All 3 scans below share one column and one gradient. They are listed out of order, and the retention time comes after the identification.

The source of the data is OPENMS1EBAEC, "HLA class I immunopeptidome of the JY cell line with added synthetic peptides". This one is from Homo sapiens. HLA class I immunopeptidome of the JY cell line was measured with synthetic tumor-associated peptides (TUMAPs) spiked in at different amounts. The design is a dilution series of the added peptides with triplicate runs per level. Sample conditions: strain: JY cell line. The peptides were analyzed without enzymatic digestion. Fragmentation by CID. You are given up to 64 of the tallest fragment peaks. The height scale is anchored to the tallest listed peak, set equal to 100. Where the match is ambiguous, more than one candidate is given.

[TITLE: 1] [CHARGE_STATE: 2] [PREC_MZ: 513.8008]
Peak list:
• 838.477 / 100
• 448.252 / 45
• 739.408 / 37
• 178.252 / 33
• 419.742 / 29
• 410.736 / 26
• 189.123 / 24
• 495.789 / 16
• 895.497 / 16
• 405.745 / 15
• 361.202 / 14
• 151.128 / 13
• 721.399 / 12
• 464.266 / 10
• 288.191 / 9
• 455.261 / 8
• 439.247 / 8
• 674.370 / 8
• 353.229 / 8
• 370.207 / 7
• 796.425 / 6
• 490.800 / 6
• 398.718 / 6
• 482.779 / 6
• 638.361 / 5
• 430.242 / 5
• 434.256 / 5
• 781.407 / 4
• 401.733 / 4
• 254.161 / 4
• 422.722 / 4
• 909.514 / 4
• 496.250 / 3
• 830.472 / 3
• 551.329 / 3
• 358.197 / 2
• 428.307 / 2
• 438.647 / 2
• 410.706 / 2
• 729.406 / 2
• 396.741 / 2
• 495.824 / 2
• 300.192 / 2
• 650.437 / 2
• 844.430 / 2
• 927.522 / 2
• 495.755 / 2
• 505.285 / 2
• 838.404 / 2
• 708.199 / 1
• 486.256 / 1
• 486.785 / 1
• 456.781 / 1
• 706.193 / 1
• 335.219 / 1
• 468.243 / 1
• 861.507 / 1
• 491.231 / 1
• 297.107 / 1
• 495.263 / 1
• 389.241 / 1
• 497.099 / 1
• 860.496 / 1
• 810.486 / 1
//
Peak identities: y2 = 189.123, y3 = 288.191, y4 = 389.241, y7 = 674.370, y8 = 830.472, y9 = 927.522, y9++ = 464.266, b3 = 353.229, b5 = 551.329, b6 = 638.361, b7 = 739.408, b7++ = 370.207, b8 = 838.477, b8++ = 419.742, b9 = 895.497, b9++ = 448.252, y9-H2O = 909.514, y9-H2O++ = 455.261, b3-H2O = 335.219, b7-H2O = 721.399, b7-H2O++ = 361.202, b8-H2O++ = 410.736, b9-H2O++ = 439.247, a8 = 810.486, p-NH3++ = 505.285, int PR = 254.161, int PTSTV = 486.256
Candidate sequences:
#1 VPRPTSTVGL - secure, 99%
Recorded at 40.8 min

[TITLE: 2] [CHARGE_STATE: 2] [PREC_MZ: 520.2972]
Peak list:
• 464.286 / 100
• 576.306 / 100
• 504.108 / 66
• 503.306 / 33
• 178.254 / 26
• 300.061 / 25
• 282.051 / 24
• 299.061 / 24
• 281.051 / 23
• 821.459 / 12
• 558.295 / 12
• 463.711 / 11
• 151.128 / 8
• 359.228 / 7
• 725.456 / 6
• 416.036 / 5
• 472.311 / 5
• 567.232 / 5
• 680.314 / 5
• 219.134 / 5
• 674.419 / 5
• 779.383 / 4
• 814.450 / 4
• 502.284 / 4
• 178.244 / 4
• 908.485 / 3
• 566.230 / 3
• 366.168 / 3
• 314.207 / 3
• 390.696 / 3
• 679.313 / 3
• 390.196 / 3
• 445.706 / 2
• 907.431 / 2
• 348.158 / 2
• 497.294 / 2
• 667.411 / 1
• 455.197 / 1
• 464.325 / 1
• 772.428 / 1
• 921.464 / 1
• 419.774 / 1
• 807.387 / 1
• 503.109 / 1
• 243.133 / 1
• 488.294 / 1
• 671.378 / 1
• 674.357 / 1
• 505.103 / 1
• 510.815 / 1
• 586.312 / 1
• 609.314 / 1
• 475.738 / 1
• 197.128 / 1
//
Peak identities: y2 = 219.134, y3 = 366.168, y5 = 576.306, y7 = 772.428, b2 = 197.128, b5 = 464.286, b7 = 674.419, b8 = 821.459, b9 = 908.485, y3-H2O = 348.158, y5-H2O = 558.295, p-CH4SO++ = 488.294
Candidate sequences:
#1 VPAPVPLM[Oxidation]SL - secure, 99%
Recorded at 69.7 min

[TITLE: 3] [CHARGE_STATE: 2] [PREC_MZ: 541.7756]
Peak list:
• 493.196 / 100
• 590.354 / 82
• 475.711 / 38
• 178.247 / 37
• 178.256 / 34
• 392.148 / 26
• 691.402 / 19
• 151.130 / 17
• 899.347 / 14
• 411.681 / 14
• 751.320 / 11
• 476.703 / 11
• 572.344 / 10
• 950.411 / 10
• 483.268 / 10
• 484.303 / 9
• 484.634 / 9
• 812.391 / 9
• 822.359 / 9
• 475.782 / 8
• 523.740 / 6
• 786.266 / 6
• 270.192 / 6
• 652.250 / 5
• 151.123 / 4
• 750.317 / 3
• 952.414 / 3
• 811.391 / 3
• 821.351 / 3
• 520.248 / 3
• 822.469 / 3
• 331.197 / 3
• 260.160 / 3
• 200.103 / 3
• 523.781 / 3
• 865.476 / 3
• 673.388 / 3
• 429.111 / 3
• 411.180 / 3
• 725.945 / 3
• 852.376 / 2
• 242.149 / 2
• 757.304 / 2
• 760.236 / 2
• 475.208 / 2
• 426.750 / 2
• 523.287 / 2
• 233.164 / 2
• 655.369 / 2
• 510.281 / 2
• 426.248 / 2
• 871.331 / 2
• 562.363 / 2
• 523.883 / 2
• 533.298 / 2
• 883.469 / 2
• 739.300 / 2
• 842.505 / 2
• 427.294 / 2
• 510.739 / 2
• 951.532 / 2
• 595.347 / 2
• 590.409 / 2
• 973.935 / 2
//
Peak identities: y3 = 392.148, y4 = 493.196, y6 = 757.304, b4 = 427.294, b5 = 590.354, b6 = 691.402, y6-H2O = 739.300, y7-H2O = 852.376, b5-H2O = 572.344, b6-H2O = 673.388, a5 = 562.363
Candidate sequences:
#1 VLLTYTPEM[Oxidation] - secure, 99%
Recorded at 57.3 min